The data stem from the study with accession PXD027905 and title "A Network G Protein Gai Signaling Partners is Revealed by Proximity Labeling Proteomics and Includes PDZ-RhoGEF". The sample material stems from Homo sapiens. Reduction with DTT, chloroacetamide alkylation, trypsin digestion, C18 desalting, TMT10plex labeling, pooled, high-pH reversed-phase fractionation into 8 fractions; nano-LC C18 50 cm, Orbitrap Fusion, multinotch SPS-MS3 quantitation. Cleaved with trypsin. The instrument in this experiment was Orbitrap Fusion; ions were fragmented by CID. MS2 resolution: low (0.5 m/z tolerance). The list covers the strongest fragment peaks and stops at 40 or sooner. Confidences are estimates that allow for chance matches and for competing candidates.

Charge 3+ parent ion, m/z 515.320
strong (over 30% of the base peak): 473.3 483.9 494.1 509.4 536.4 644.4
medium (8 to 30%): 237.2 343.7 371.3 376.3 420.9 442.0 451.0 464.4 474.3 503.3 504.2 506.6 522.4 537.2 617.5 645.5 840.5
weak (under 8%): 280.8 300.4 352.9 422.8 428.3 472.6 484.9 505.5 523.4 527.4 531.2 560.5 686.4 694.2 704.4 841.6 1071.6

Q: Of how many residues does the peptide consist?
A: The peptide is 11 residues long.

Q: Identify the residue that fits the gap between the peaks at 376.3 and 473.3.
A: Here the gap is 97.0, a match for proline (P) with its residue mass of 97.1.

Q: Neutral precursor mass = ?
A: 1542.938 Da, where the mass equals 3 times (m/z − 1.00728).

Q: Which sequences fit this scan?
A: (tmt)-TITVPVSGSPK(tmt), confident

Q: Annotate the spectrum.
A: {"237.2": "y2++", "280.8": "y3++", "343.7": "y5-H2O++", "352.9": "y5++", "371.3": "b5++", "376.3": "y1", "420.9": "b6++", "442.0": "y7-H2O++", "451.0": "y7++", "464.4": "b7++", "473.3": "y2", "474.3": "y2 isotope", "483.9": "b8-H2O++", "509.4": "precursor-H2O+++", "536.4": "b9++", "560.5": "y3", "617.5": "y4", "644.4": "b4", "645.5": "b4 isotope", "686.4": "y5-H2O", "704.4": "y5", "840.5": "b6", "841.6": "b6 isotope", "1071.6": "b9"}

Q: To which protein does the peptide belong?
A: BRCA2-interacting transcriptional repressor EMSY (EMSY, Q7Z589), residues 230 to 240.

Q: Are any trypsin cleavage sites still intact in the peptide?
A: Zero missed sites.